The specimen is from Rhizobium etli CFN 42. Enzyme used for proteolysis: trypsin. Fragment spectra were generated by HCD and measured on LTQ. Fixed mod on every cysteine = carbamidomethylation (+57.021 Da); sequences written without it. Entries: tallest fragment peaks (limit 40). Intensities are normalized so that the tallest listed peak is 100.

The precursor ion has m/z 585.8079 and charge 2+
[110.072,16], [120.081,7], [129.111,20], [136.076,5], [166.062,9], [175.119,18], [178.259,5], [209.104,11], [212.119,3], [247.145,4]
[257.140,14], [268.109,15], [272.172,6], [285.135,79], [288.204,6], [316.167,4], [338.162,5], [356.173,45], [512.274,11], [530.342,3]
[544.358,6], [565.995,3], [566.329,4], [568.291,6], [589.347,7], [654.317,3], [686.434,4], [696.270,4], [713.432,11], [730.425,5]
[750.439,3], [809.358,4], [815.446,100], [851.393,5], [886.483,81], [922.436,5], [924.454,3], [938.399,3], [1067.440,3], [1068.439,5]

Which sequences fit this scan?
FHAPEAIMVR
Estimated confidence: 0.99

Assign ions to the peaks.
110.072 = Imm-H, 120.081 = Imm-F, 175.119 = y1+, 209.104 = internal HA, 257.140 = a2+, 285.135 = b2+, 316.167 = internal AIM, 338.162 = b3-H2O+, 356.173 = b3+, 512.274 = y9++, 589.347 = y5+, 815.446 = y7+, 886.483 = y8+